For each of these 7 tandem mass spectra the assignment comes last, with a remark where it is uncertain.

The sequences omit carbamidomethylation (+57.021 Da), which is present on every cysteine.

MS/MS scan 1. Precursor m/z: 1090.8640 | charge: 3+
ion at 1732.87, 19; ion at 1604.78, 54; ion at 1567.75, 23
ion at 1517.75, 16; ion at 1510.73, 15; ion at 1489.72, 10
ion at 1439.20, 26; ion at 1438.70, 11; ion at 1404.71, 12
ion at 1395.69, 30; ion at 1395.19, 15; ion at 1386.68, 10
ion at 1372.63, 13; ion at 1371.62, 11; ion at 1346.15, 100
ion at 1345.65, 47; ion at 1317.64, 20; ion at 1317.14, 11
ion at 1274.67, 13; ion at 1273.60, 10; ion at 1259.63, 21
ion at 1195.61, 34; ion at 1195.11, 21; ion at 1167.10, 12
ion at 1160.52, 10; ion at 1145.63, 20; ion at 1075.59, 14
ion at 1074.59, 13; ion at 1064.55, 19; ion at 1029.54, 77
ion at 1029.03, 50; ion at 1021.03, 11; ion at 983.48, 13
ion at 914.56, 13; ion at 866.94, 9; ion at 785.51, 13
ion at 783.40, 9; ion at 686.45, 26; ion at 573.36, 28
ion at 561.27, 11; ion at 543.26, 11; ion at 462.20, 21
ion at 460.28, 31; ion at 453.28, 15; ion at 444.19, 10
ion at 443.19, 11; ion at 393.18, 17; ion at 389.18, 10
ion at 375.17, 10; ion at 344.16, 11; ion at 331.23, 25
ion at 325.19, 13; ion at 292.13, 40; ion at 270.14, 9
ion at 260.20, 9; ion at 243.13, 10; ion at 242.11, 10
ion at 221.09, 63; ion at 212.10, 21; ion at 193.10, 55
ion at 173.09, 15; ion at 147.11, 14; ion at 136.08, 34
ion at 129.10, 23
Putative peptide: GYATSVGDEGGFAPNLKSNEEACEVIIEAIK at M+2
Conf.: 99%
Assignments:
| m/z | ion |
|---|---|
| 147.11 | y1 |
| 260.20 | y2 |
| 331.23 | y3 |
| 460.28 | y4 |
| 573.36 | y5 |
| 686.45 | y6 |
| 785.51 | y7 |
| 914.56 | y8 |
| 1074.59 | y9 |
| 1145.63 | y10 |
| 1274.67 | y11 |
| 1517.75 | y13 |
| 1604.78 | y14 |
| 1732.87 | y15 |
| 866.94 | y15^2 |
| 1029.03 | y18^2 |
| 1064.55 | y19^2 |
| 1195.11 | y22^2 |
| 1259.63 | y23^2 |
| 1317.14 | y24^2 |
| 1345.65 | y25^2 |
| 1395.19 | y26^2 |
| 1438.70 | y27^2 |
| 221.09 | b2 |
| 292.13 | b3 |
| 393.18 | b4 |
| 129.10 | y1-18 |
| 1386.68 | y12-17 |
| 375.17 | b4-18 |
| 462.20 | b5-18 |
| 561.27 | b6-18 |
| 193.10 | a2 |
| 173.09 | int AT |
| 212.10 | int PN |
| 243.13 | int IE |
| 325.19 | int PNL |
| 453.28 | int PNLK |
| 136.08 | Y immonium |
| 1029.54 | y18^2 M+1 |
| 1075.59 | y9 M+1 |
| 1195.61 | y22^2 M+1 |
| 1317.64 | y24^2 M+1 |
| 1346.15 | y25^2 M+1 |
| 1395.69 | y26^2 M+1 |
| 1439.20 | y27^2 M+1 |

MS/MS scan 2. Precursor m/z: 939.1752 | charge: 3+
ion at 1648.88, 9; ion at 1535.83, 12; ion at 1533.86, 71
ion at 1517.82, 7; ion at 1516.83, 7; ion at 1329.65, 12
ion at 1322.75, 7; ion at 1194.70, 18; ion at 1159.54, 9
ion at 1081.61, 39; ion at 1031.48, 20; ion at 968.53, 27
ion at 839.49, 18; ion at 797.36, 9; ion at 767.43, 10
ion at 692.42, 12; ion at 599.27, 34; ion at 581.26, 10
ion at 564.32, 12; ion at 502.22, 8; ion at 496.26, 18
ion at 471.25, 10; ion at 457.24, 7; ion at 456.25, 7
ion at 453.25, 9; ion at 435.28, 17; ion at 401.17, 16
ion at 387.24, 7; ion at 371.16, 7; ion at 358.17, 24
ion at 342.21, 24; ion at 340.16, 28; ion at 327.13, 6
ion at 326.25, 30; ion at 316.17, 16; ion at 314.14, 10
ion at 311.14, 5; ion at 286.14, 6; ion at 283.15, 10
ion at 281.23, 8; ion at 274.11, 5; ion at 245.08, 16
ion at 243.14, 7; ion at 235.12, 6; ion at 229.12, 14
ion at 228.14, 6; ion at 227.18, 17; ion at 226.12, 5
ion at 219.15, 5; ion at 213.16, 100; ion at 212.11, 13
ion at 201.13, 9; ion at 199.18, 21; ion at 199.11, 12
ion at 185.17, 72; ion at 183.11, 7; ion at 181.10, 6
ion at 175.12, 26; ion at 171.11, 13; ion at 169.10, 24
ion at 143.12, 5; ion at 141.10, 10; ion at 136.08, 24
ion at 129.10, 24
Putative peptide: no reliable match

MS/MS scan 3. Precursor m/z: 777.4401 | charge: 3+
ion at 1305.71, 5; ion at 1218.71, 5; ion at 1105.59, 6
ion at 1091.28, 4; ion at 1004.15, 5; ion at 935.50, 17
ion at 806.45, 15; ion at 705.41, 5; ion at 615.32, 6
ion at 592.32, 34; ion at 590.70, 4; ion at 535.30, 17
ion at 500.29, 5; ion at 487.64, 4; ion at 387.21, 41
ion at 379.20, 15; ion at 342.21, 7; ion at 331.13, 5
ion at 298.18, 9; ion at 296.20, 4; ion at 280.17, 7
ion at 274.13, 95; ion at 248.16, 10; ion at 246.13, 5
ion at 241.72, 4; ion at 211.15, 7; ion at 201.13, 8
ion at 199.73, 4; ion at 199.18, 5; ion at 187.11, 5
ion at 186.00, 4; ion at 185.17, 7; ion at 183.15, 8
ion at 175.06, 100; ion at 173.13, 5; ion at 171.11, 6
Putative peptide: unknown

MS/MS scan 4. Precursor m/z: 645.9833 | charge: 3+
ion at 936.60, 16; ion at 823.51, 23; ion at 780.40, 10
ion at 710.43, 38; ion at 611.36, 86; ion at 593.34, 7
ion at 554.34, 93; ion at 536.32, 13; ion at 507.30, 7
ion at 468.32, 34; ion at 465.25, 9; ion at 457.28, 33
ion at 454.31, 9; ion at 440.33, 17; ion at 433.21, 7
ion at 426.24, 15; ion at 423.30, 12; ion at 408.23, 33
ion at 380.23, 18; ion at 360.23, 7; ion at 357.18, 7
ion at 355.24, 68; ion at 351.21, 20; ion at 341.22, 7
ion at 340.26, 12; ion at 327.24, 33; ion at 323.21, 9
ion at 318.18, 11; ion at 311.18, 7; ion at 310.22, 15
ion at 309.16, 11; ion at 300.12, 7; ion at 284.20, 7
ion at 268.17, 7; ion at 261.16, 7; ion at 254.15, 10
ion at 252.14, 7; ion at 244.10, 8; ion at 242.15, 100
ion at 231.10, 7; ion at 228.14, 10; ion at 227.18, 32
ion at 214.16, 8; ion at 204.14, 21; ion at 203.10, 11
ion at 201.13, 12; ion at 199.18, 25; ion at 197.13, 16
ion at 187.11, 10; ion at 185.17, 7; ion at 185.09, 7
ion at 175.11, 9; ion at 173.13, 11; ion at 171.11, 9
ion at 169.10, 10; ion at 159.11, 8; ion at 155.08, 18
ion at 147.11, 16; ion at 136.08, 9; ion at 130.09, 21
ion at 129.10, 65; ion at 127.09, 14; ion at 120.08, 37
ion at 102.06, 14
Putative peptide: no confident match

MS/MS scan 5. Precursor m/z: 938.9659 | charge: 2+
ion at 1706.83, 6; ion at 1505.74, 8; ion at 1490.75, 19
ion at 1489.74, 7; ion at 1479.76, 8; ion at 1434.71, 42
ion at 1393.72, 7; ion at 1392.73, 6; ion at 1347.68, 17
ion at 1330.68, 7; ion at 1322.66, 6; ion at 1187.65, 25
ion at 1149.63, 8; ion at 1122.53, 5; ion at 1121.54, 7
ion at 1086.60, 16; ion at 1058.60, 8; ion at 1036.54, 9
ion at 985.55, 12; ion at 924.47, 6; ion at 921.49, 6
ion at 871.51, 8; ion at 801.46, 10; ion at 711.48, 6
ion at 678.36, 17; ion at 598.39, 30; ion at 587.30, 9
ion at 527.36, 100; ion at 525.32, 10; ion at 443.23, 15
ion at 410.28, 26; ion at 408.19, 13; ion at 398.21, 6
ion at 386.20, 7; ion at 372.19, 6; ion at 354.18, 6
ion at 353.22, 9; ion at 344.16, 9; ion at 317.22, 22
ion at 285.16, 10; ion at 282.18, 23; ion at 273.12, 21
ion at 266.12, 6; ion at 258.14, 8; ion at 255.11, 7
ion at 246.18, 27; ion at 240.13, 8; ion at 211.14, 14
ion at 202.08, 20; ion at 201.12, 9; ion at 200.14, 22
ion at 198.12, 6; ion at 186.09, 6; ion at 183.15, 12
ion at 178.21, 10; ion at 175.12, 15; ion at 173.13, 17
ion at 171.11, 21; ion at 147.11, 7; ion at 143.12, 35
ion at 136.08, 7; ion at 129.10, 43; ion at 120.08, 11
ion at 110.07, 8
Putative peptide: AVSNASCTTNCLAPLAKV
Conf.: 99%
Assignments:
| m/z | ion |
|---|---|
| 246.18 | y2 |
| 317.22 | y3 |
| 527.36 | y5 |
| 598.39 | y6 |
| 711.48 | y7 |
| 871.51 | y8 |
| 985.55 | y9 |
| 1086.60 | y10 |
| 1187.65 | y11 |
| 1347.68 | y12 |
| 1434.71 | y13 |
| 1505.74 | y14 |
| 1706.83 | y16 |
| 171.11 | b2 |
| 258.14 | b3 |
| 372.19 | b4 |
| 443.23 | b5 |
| 240.13 | b3-18 |
| 354.18 | b4-18 |
| 143.12 | a2 |
| 183.15 | int PL-28 |
| 186.09 | int NA |
| 200.14 | int AK |
| 202.08 | int SN |
| 211.14 | int PL |
| 255.11 | int SNA-18 |
| 273.12 | int SNA |
| 282.18 | int LAP |
| 353.22 | int APLA |
| 410.28 | int PLAK |

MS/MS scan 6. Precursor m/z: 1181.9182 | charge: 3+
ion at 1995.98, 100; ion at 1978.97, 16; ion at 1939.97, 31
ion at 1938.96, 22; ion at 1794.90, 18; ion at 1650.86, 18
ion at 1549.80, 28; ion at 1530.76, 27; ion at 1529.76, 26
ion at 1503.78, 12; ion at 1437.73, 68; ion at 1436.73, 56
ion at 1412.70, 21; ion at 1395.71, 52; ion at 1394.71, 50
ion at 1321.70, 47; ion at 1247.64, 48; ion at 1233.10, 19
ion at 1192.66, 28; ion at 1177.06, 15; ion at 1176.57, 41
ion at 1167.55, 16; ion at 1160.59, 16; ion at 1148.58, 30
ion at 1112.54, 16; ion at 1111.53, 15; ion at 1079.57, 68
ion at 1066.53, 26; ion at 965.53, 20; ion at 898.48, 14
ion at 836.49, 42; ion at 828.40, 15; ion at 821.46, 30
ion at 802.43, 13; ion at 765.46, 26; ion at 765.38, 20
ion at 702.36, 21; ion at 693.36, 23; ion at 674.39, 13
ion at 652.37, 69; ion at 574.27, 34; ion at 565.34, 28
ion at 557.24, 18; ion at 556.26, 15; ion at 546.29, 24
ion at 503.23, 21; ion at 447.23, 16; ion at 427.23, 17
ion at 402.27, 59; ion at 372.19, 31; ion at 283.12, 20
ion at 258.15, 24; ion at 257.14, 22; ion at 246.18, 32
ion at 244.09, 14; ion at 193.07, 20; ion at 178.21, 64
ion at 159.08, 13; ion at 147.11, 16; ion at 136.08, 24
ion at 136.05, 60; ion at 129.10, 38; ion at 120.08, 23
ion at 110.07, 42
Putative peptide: TGVNM[Oxidation]AKPVSYVFHGGSGSTIDEINEALSYGVVK at M+1
Conf.: 75%
Also possible: TGVN[Deamidated]M[Oxidation]AKPVSYVFHGGSGSTIDEINEALSYGVVK (prob. 15%)
The 1 Da shift has two readings: isotope or deamidation.
Assignments, taking the likeliest candidate:
| m/z | ion |
|---|---|
| 147.11 | y1 |
| 246.18 | y2 |
| 402.27 | y4 |
| 565.34 | y5 |
| 652.37 | y6 |
| 765.46 | y7 |
| 836.49 | y8 |
| 965.53 | y9 |
| 1079.57 | y10 |
| 1192.66 | y11 |
| 1321.70 | y12 |
| 1436.73 | y13 |
| 1549.80 | y14 |
| 1650.86 | y15 |
| 1794.90 | y17 |
| 1938.96 | y19 |
| 1995.98 | y20 |
| 159.08 | b2 |
| 258.15 | b3 |
| 372.19 | b4 |
| 1111.53 | b22^2 |
| 129.10 | y1-18 |
| 1978.97 | y20-17 |
| 1503.78 | y29-18^2 |
| 1529.76 | b14-18 |
| 1530.76 | b14-17 |
| 765.38 | b14-18^2 |
| 1167.55 | b23-17^2 |
| 244.09 | int NE |
| 447.23 | int PVSY |
| 546.29 | int PVSYV |
| 693.36 | int PVSYVF |
| 110.07 | H immonium |
| 120.08 | F immonium |
| 136.08 | Y immonium |
| 1437.73 | y13 M+1 |
| 1939.97 | y19 M+1 |

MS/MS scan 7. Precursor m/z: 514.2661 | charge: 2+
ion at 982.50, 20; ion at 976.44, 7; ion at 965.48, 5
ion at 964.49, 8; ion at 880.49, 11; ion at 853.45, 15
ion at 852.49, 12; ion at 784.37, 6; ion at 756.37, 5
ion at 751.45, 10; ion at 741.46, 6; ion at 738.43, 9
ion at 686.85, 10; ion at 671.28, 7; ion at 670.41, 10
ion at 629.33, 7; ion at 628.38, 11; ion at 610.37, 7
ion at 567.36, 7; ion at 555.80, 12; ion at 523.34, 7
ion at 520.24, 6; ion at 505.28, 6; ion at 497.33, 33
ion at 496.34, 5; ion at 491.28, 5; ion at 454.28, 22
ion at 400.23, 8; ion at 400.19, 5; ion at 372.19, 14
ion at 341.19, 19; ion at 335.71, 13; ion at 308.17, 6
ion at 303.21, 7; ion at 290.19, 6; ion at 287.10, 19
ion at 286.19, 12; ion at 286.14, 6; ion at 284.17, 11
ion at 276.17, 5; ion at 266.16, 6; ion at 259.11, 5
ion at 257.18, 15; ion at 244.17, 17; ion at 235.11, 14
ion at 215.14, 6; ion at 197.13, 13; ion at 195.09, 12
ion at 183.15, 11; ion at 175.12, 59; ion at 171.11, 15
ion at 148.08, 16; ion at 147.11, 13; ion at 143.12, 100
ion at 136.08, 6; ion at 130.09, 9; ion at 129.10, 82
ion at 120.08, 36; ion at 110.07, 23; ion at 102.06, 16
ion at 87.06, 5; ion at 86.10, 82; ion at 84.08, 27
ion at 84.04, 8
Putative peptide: [Acetyl]-EDGNILGHK at M+3
Conf.: 90%
Assignments:
| m/z | ion |
|---|---|
| 147.11 | y1 |
| 284.17 | y2 |
| 341.19 | y3 |
| 454.28 | y4 |
| 567.36 | y5 |
| 738.43 | y7 |
| 853.45 | y8 |
| 129.10 | y1-18 |
| 130.09 | y1-17 |
| 266.16 | y2-18 |
| 287.10 | int DGN |
| 308.17 | int LGH |
| 400.19 | int DGNI |
| 84.04 | E-18 immonium |
| 84.08 | K-17 immonium |
| 86.10 | L/I immonium |
| 87.06 | N immonium |
| 102.06 | E immonium |
| 110.07 | H immonium |

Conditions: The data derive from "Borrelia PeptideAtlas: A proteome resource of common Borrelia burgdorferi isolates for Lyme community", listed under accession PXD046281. This sample is of Borreliella burgdorferi origin. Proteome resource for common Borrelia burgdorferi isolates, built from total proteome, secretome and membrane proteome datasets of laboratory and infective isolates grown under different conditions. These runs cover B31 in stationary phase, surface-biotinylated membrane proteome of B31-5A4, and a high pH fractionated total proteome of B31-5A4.